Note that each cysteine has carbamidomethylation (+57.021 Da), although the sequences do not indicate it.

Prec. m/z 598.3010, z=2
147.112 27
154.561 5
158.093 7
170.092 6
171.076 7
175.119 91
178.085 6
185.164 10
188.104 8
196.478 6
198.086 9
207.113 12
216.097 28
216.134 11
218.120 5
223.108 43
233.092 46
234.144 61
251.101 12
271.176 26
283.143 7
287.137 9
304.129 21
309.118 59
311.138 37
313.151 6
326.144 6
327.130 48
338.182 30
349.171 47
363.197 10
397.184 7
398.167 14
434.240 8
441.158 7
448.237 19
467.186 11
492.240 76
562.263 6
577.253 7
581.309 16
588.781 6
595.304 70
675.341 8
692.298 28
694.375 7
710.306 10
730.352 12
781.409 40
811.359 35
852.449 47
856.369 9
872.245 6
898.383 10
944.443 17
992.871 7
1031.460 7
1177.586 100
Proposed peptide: QSQASVFVDSK
Estimated probability: 0.99
Mods: none | Precursor error: -0.5 ppm | Cleavages seen: 9 of 10 | Species: Caenorhabditis elegans | Neutral mass: 1194.587 Da | Stretches of unproven order: Q1-S2
Peak assignments:
147.112: y1
234.144: y2
349.171: y3
448.237: y4
595.304: y5
694.375: y6
781.409: y7
852.449: y8
216.097: b2
216.134: y2-H2O
198.086: b2-H2O
326.144: b3-H2O
327.130: b3-NH3
397.184: b4-H2O
398.167: b4-NH3
730.352: b7-H2O
944.443: b9-H2O
188.104: a2
287.137: int. SQA

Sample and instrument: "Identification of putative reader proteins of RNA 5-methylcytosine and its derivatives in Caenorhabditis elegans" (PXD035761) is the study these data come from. The sample under study is from Caenorhabditis elegans. Whole-worm lysate pulldown with biotinylated modified RNA baits; TCEP reduction, iodoacetamide alkylation, Lys-C/trypsin digestion, C18 desalting; nano RP-LC (50 cm EASY-Spray C18, 4 h gradient) on Q Exactive, DDA top-15 HCD; MaxQuant, iBAQ. The sample: material: whole worm lysate, RNA bait pulldown; time: gravid adult; medium: NGM plates with E. coli HB101. The peptides come from proteins digested with trypsin. Acquisition was done on Q Exactive. Charge deconvolution was applied to those fragments whose charge was readable.